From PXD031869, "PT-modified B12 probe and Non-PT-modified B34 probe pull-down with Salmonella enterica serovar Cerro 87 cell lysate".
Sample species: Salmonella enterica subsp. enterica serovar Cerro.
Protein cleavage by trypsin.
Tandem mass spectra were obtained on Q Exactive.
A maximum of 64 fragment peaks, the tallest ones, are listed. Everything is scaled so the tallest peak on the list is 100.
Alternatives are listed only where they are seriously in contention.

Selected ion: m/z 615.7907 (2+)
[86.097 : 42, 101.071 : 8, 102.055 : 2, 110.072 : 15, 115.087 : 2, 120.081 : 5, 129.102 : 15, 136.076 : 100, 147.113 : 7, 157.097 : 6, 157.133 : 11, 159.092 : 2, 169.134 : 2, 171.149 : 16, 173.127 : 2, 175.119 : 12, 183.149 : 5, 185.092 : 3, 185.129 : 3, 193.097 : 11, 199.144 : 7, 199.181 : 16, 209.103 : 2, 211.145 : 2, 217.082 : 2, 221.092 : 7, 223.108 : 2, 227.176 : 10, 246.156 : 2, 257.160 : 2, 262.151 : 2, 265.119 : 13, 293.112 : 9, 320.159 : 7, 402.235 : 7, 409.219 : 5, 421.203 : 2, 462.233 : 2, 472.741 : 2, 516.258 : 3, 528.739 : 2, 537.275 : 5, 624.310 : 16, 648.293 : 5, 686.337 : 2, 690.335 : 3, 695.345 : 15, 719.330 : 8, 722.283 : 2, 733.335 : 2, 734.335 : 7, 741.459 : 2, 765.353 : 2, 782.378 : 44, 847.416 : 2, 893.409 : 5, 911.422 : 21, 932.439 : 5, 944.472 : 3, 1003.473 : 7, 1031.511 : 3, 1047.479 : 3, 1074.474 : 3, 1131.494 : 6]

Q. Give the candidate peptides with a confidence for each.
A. VGYESASQFSR, 99%

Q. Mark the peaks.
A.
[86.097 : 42 n/a, 101.071 : 8 Imm-Q, 102.055 : 2 Imm-E, 110.072 : 15 n/a, 115.087 : 2 n/a, 120.081 : 5 Imm-F, 129.102 : 15 a2, 136.076 : 100 Imm-Y, 147.113 : 7 n/a, 157.097 : 6 b2, 157.133 : 11 n/a, 159.092 : 2 n/a, 169.134 : 2 n/a, 171.149 : 16 n/a, 173.127 : 2 n/a, 175.119 : 12 y1, 183.149 : 5 n/a, 185.092 : 3 n/a, 185.129 : 3 n/a, 193.097 : 11 internal GY-CO, 199.144 : 7 n/a, 199.181 : 16 n/a, 209.103 : 2 n/a, 211.145 : 2 n/a, 217.082 : 2 internal ES, 221.092 : 7 internal GY, 223.108 : 2 n/a, 227.176 : 10 n/a, 246.156 : 2 n/a, 257.160 : 2 n/a, 262.151 : 2 y2, 265.119 : 13 internal YE-CO, 293.112 : 9 internal YE, 320.159 : 7 b3, 402.235 : 7 n/a, 409.219 : 5 y3, 421.203 : 2 n/a, 462.233 : 2 n/a, 472.741 : 2 n/a, 516.258 : 3 n/a, 528.739 : 2 y9-H2O^2, 537.275 : 5 y4, 624.310 : 16 y5, 648.293 : 5 n/a, 686.337 : 2 n/a, 690.335 : 3 n/a, 695.345 : 15 y6, 719.330 : 8 n/a, 722.283 : 2 n/a, 733.335 : 2 n/a, 734.335 : 7 n/a, 741.459 : 2 n/a, 765.353 : 2 y7-NH3, 782.378 : 44 y7, 847.416 : 2 n/a, 893.409 : 5 y8-H2O, 911.422 : 21 y8, 932.439 : 5 n/a, 944.472 : 3 n/a, 1003.473 : 7 n/a, 1031.511 : 3 n/a, 1047.479 : 3 n/a, 1074.474 : 3 y9, 1131.494 : 6 y10]

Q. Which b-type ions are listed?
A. b2 and b3.

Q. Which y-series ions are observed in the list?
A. y1, y2, y3, y4, y5, y6, y7, y8, y9 and y10.

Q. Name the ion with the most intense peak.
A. The m/z 136.076 peak is Imm-Y, meaning the immonium ion of tyrosine.